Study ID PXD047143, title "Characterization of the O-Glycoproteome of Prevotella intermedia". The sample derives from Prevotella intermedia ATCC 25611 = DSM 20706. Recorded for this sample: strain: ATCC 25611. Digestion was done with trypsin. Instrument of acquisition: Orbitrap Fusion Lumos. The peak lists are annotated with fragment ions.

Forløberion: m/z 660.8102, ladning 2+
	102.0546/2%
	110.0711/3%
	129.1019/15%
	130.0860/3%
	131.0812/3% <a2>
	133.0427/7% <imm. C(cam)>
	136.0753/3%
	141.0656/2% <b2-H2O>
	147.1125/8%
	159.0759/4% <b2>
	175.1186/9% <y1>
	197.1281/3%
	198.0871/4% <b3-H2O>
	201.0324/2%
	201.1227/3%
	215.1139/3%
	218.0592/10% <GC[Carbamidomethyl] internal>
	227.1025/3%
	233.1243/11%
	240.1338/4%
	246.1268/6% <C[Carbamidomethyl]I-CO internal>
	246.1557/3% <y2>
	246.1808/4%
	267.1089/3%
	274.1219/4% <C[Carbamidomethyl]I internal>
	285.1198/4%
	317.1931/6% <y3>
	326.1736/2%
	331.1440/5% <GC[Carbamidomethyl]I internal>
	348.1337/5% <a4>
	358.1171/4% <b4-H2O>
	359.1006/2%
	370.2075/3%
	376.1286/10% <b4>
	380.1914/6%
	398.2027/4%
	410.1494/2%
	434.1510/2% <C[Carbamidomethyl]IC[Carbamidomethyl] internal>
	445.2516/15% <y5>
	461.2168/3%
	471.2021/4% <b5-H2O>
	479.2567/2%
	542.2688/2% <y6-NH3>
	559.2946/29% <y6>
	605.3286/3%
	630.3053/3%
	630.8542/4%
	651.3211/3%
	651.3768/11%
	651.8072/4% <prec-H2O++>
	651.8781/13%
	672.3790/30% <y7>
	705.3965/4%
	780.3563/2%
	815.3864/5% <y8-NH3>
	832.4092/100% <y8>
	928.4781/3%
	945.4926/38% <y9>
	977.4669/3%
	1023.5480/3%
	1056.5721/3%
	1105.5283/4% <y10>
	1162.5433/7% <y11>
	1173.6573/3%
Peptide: GTGC[Carbamidomethyl]IC[Carbamidomethyl]LNGAAAR
Confidence in the match: 0.99
Formula: C51H89N19O18S2
Calculated monoisotopic mass: 1319.6074 Da
Intensity explained: 68%
Source protein: Aspartate 1-decarboxylase (panD, A0A1P8JNL1)
Location: 65-77
Species: Prevotella intermedia
Measured neutral mass: 1319.606 Da
Order taken from the database: G1-T2, G9-A10